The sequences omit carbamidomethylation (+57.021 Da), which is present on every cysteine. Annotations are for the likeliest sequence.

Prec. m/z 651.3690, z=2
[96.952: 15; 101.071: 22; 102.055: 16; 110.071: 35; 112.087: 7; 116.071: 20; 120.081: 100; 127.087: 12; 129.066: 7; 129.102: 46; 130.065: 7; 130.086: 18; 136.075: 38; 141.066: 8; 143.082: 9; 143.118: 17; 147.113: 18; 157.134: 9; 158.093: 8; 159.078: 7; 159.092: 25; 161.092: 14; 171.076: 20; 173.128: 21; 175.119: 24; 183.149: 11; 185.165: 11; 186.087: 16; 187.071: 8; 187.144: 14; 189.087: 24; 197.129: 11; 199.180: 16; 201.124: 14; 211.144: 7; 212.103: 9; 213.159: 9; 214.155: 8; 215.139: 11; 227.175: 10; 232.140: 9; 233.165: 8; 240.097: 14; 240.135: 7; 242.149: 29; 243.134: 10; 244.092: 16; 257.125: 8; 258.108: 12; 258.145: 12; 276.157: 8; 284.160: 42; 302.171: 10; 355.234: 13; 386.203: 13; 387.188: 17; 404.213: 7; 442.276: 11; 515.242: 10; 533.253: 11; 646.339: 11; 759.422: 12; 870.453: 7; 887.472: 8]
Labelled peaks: 147.113 [y1 +K]; 276.157 [y2 +E]; 404.213 [y3 +Q]; 533.253 [y4 +E]; 646.339 [y5 +L]; 759.422 [y6 +I]; 887.472 [y7 +Q]; 189.087 [b2 +ST]; 302.171 [b3 +I]; 129.102 [y1-18]; 130.086 [y1-17]; 258.145 [y2-18]; 386.203 [y3-18]; 387.188 [y3-17]; 515.242 [y4-18]; 870.453 [y7-17]; 171.076 [b2-18]; 284.160 [b3-18]; 161.092 [a2]; 355.234 [internal IIQ]; 101.071 [immonium Q]; 102.055 [immonium E]
Best hit: STIIQILEQEK (0.99)
Intensity explained: 36%
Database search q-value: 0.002

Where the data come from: Enzyme used for proteolysis: trypsin. Fragment ions were generated by HCD.